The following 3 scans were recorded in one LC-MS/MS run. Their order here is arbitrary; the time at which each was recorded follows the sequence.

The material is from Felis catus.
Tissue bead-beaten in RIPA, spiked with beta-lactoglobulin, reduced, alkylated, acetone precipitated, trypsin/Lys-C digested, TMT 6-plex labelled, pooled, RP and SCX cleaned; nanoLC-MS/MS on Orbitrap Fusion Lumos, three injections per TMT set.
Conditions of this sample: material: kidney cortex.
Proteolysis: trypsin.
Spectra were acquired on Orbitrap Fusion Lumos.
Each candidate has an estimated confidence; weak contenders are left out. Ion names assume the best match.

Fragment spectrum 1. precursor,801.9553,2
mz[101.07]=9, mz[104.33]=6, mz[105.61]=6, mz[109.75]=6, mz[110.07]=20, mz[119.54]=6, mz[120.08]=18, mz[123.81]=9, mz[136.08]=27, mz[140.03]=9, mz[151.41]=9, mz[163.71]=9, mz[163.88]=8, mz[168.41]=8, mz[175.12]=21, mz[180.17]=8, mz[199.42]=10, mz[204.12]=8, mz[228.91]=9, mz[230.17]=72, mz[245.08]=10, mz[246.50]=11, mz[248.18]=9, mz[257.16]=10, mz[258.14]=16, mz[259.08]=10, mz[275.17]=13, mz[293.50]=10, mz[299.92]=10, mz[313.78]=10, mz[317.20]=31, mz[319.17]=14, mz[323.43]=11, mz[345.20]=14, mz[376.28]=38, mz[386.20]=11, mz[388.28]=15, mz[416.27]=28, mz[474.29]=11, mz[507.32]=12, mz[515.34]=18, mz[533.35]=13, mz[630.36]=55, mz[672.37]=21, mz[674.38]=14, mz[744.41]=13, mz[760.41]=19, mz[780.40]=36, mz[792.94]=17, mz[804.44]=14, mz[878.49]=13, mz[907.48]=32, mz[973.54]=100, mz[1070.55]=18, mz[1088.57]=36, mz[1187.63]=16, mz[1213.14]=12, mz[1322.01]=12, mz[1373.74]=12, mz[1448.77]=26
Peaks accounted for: 175.12 = y1 | 319.17 = y3 | 973.54 = y10 | 1088.57 = y11 | 1187.63 = y12 | 317.20 = b1 | 416.27 = b2 | 515.34 = b3 | 630.36 = b4 | 744.41 = b6 | 1070.55 = y11-H2O | 388.28 = a2 | 792.94 = prec-H2O^2+ | 258.14 = int(LGS) | 386.20 = int(GINT) | 230.17 = cleaved tag
Putative peptide: [+229.1629]-SVVN[+0.9840]GGINTVLGSR
Estimated probability: 99%
RT: 107.0 min

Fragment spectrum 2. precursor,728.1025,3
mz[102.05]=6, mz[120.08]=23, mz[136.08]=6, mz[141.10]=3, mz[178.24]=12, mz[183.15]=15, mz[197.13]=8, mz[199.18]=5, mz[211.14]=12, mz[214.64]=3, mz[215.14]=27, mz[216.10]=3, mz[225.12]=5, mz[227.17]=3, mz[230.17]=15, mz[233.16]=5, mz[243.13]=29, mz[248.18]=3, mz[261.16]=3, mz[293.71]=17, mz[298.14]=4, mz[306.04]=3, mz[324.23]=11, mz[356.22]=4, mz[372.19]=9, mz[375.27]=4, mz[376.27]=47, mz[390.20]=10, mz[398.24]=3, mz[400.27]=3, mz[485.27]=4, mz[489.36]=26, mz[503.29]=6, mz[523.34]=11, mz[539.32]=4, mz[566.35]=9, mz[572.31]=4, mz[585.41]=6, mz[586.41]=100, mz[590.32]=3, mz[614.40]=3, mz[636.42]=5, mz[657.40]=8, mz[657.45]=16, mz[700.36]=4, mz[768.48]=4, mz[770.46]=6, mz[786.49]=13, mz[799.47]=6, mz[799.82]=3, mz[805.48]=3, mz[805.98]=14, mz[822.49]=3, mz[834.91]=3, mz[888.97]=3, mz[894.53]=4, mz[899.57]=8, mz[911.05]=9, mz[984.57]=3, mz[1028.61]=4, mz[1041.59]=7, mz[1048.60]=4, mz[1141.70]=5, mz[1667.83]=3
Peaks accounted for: 376.27 = y1 | 489.36 = y2 | 586.41 = y3 | 293.71 = y3^2+ | 657.45 = y4 | 786.49 = y5 | 899.57 = y6 | 1028.61 = y7 | 1141.70 = y8 | 243.13 = b2 | 390.20 = b3 | 503.29 = b4 | 590.32 = b5 | 1041.59 = b9 | 768.48 = y5-H2O | 225.12 = b2-H2O | 372.19 = b3-H2O | 485.27 = b4-H2O | 572.31 = b5-H2O | 700.36 = b6-H2O | 102.05 = a1 | 215.14 = a2 | 183.15 = int(PI-CO) | 199.18 = int(IL-CO) | 211.14 = int(PI) | 216.10 = int(SQ) | 227.17 = int(IL) | 233.16 = int(IF-CO) | 261.16 = int(IF) | 298.14 = int(EAP) | 324.23 = int(PIL) | 356.22 = int(LLE) | 566.35 = int(PILLE) | 120.08 = imm(F) | 230.17 = cleaved tag
Putative peptide: EIFLSQPILLELEAPLK[+229.1629]
Estimated probability: 99%
RT: 161.0 min

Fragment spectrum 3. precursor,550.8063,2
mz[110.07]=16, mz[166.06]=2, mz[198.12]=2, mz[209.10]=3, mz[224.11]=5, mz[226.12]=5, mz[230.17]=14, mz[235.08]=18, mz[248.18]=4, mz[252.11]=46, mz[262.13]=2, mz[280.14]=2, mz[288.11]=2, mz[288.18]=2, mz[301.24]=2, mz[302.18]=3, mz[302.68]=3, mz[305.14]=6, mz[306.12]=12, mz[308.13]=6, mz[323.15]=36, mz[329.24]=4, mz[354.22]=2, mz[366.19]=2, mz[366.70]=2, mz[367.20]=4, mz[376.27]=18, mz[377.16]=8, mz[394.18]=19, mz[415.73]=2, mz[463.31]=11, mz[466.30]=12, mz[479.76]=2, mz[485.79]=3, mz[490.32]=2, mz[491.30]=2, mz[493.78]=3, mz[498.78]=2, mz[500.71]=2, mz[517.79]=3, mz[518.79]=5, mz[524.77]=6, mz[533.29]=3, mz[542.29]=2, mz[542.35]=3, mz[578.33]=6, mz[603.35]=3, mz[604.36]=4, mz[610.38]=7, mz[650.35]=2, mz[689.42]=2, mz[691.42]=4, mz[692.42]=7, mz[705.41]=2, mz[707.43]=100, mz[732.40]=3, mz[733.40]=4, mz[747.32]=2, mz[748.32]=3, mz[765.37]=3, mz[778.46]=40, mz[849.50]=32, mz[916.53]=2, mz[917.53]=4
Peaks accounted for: 376.27 = y1 | 463.31 = y2 | 610.38 = y3 | 707.43 = y4 | 354.22 = y4^2+ | 778.46 = y5 | 849.50 = y6 | 493.78 = y7^2+ | 252.11 = b2 | 323.15 = b3 | 394.18 = b4 | 689.42 = y4-H2O | 235.08 = b2-NH3 | 305.14 = b3-H2O | 306.12 = b3-NH3 | 377.16 = b4-NH3 | 224.11 = a2 | 366.19 = a4 | 542.29 = prec-NH3^2+ | 209.10 = int(HA) | 280.14 = int(HAA) | 110.07 = imm(H) | 230.17 = cleaved tag
Putative peptide: NHAAPFSK[+229.1629]
Estimated probability: 99%
RT: 22.5 min